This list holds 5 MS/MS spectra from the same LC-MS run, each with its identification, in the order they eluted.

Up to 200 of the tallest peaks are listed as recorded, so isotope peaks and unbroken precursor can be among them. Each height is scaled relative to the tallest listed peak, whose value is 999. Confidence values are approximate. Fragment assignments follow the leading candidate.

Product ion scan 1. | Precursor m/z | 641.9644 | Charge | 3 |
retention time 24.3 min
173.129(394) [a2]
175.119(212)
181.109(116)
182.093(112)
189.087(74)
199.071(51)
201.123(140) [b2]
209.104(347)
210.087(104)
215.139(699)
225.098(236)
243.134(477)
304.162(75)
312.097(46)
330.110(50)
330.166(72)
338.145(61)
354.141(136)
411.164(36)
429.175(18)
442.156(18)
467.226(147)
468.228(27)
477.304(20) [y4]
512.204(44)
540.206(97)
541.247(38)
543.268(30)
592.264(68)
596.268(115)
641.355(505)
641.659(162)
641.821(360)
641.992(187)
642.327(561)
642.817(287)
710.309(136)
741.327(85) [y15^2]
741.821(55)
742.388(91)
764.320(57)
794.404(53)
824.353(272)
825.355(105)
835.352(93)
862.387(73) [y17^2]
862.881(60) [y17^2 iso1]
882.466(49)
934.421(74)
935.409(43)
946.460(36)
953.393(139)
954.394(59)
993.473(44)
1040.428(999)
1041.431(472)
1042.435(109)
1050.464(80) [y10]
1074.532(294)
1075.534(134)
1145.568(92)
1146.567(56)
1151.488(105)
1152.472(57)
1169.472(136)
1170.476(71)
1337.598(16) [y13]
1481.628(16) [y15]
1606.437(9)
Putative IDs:
  TVLESGGETGDGDNDTTKK (0.90)
Modifications: none; Chemical formula: C76H126N22O36; Error: +0.4 ppm; Bond coverage: 5 of 18; Protein: H/ACA ribonucleoprotein complex subunit DKC1 (Dkc1, Q9ESX5); Measured neutral mass: 1922.871 Da
Probably co-isolated: LESENNEYER [z=2] - y1 175.12, b2 243.13, y2 304.16, b3 330.17, y3 467.23, y4 596.27, y5 710.31, y6 824.35, y7 953.39, y8 1040.43, y9 1169.47

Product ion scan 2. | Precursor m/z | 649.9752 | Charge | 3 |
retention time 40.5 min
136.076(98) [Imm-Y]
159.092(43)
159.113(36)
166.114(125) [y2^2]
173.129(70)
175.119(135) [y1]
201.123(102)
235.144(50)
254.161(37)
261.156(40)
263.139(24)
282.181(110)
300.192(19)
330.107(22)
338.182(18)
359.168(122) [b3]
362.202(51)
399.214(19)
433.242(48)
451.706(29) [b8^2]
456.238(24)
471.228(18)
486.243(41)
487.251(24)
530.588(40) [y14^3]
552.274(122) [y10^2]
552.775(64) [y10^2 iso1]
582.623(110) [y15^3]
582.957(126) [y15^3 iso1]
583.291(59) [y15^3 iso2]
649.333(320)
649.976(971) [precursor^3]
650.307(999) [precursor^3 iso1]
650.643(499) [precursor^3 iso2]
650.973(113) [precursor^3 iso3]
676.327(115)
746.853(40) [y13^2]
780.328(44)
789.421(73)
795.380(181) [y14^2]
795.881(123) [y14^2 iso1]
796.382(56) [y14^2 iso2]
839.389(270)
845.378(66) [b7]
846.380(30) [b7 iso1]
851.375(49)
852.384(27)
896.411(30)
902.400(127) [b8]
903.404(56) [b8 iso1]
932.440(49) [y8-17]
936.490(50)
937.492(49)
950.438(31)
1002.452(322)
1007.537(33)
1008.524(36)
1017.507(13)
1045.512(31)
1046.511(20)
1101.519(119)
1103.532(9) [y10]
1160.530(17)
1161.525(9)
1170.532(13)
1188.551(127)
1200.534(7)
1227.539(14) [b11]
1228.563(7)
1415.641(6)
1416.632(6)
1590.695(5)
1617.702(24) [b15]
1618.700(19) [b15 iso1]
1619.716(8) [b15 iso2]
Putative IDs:
  SDRPPYEGPPMFGGERR (0.90)
Modifications: none; Chemical formula: C84H126N26O26S; Error: -1.0 ppm; Bond coverage: 8 of 16; Protein: YLP motif-containing protein 1 (Ylpm1, Q9R0I7); Measured neutral mass: 1946.904 Da

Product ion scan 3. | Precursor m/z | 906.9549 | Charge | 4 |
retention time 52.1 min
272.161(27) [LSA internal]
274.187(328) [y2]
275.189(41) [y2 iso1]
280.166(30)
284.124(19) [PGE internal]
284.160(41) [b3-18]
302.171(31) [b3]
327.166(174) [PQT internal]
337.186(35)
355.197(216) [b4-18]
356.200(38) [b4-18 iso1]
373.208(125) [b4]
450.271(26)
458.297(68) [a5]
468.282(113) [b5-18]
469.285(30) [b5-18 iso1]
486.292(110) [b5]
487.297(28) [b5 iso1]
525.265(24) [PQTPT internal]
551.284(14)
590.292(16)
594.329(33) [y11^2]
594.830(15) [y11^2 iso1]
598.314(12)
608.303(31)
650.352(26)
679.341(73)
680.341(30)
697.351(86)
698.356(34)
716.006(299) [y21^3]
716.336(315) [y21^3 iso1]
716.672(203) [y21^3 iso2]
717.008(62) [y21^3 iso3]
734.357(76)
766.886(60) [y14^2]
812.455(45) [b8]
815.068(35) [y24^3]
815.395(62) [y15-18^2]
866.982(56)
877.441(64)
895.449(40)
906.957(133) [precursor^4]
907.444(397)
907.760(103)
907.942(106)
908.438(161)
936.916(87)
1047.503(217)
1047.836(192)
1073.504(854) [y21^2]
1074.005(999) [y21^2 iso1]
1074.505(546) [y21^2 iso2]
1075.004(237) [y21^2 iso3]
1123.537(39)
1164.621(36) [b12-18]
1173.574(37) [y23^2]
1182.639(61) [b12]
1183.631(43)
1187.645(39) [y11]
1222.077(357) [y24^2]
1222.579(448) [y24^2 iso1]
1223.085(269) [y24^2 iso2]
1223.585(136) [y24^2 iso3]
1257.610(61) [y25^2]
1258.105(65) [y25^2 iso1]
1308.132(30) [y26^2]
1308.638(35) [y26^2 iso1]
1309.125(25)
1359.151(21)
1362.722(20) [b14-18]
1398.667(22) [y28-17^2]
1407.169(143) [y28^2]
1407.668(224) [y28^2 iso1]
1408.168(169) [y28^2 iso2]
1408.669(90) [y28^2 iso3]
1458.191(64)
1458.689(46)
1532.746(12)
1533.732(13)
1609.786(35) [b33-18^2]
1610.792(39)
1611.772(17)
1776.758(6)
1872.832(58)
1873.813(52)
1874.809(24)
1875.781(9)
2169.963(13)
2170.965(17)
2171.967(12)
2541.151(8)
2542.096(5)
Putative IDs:
  TLSALPQTPTTAPTVPGEGSADTEDRKPTASGTDVR (0.90)
Modifications: none; Chemical formula: C151H250N44O59; Error: -0.3 ppm; Bond coverage: 12 of 35; Protein: Histone-lysine N-methyltransferase EHMT1 (Ehmt1, Q5DW34); Measured neutral mass: 3623.790 Da

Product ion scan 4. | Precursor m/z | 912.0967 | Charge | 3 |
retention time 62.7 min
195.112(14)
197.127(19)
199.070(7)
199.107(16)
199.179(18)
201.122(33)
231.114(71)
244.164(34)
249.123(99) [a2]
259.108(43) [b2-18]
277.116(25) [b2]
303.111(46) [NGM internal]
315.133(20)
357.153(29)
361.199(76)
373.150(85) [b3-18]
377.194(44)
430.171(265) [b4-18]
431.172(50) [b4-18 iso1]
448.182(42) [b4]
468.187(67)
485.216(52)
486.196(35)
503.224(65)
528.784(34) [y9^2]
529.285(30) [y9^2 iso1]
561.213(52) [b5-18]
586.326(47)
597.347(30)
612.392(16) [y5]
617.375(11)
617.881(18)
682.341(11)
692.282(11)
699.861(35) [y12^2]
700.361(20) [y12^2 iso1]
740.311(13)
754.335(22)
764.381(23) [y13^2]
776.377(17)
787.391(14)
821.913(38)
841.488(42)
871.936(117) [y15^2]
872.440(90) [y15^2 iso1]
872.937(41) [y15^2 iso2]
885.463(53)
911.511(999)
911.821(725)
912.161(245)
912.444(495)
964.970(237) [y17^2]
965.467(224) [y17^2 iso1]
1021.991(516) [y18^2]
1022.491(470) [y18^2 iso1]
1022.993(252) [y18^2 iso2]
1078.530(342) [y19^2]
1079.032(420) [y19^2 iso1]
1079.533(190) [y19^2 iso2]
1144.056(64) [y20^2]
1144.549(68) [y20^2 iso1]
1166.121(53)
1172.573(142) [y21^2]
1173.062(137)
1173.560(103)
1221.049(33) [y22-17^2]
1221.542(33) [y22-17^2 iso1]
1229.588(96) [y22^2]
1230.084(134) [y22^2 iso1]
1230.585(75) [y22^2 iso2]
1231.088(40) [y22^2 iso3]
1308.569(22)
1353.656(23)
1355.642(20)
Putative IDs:
  EFNGMINGETNENIDVSEELPARR (0.90)
Modifications: none; Chemical formula: C113H180N34O43S; Error: +0.7 ppm; Bond coverage: 11 of 23; Protein: Polycomb protein Suz12 (Suz12, Q80U70); Measured neutral mass: 2733.268 Da

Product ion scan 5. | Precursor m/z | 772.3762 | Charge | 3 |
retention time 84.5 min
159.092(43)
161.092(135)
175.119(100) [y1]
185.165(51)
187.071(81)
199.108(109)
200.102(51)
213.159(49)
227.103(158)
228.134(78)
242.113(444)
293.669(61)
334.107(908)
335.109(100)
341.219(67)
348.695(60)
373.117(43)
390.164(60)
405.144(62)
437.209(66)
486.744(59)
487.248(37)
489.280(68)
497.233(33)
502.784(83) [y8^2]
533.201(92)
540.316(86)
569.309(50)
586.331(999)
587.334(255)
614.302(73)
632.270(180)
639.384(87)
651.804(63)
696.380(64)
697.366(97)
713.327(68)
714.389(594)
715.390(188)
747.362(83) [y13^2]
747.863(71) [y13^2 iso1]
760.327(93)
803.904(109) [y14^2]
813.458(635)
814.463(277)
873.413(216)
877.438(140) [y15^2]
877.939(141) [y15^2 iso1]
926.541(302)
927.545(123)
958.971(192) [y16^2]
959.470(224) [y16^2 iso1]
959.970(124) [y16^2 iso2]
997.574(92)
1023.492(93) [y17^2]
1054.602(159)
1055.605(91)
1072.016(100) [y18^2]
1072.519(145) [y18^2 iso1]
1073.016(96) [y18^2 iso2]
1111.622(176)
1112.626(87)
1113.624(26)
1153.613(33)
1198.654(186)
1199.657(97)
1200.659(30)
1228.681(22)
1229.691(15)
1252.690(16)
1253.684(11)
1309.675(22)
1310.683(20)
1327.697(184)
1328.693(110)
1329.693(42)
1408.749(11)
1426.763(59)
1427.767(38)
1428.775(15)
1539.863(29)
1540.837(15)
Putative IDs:
  ATPEYFLEACADNRDFAILR (0.90)
Modifications: none; Chemical formula: C103H155N27O32S; Error: +0.7 ppm; Bond coverage: 8 of 19; Protein: Splicing factor Cactin (Cactin, Q9CS00); Measured neutral mass: 2314.107 Da

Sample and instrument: Species: Mus musculus. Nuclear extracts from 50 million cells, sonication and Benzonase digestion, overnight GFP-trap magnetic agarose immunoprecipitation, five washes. The sample: material: nuclear extract; extract: GFP-trap immunoprecipitate. Proteins were digested with trypsin. Spectra were acquired by HCD fragmentation; the instrument was Q Exactive HF-X.